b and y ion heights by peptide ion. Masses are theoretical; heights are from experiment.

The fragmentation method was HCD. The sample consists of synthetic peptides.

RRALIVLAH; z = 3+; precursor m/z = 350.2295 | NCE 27
156.08:1.000 (y1)
227.11:0.105 (y2)
305.71:0.046 (b5²⁺)
340.20:0.042 (y3)
355.25:0.266 (b6²⁺)
411.79:0.512 (b7²⁺)
439.27:0.065 (y4)
447.31:0.439 (b8²⁺)
610.41:0.029 (b5)
709.48:0.075 (b6)
822.57:0.039 (b7)

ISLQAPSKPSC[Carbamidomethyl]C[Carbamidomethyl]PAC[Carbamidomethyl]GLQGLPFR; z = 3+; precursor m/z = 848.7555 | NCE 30
175.12:0.045 (y1)
201.12:0.181 (b2)
210.12:0.023 (y3²⁺)
295.18:0.020 (y5²⁺)
359.21:0.018 (y6²⁺)
419.24:0.448 (y3)
442.27:0.107 (b4)
513.30:0.170 (b5)
524.27:0.030 (y9²⁺)
532.32:0.048 (y4)
589.35:0.242 (y5)
608.32:0.170 (y11²⁺)
688.33:0.038 (y12²⁺)
717.40:0.172 (y6)
830.49:0.070 (y7)
860.39:0.186 (y15²⁺)
887.51:0.274 (y8)
924.44:0.077 (y16²⁺)
967.96:0.044 (y17²⁺)
1016.48:1.000 (y18²⁺)
1047.54:0.260 (y9)
1052.00:0.603 (y19²⁺)
1116.03:0.077 (y20²⁺)
1118.58:0.057 (y10)
1172.57:0.077 (y21²⁺)
1215.63:0.330 (y11)
1329.63:0.059 (b12)
1375.66:0.050 (y12)
1497.72:0.020 (b14)
1622.72:0.027 (y14)
1719.78:0.155 (y15)

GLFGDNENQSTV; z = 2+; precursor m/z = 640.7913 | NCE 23
118.09:0.485 (y1)
171.11:0.436 (b2)
219.13:1.000 (y2)
306.17:0.291 (y3)
318.18:0.277 (b3)
490.23:0.428 (b5)
733.32:0.179 (b7)
963.40:0.174 (y9)
975.42:0.547 (b9)
1062.45:0.292 (b10)

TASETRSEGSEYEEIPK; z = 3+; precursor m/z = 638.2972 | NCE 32
147.11:0.073 (y1)
173.09:0.391 (b2)
244.17:0.777 (y2)
260.12:0.024 (b3)
357.25:0.068 (y3)
389.70:0.011 (y6²⁺)
486.29:0.042 (y4)
615.33:0.062 (y5)
712.34:0.008 (y12²⁺)
762.86:0.147 (y13²⁺)
778.40:0.092 (y6)
827.38:0.100 (y14²⁺)
862.39:0.073 (b8)
870.90:1.000 (y15²⁺)
906.42:0.158 (y16²⁺)
907.44:0.075 (y7)
919.41:0.020 (b9)
994.47:0.010 (y8)
1006.44:0.022 (b10)
1051.49:0.025 (y9)
1135.49:0.029 (b11)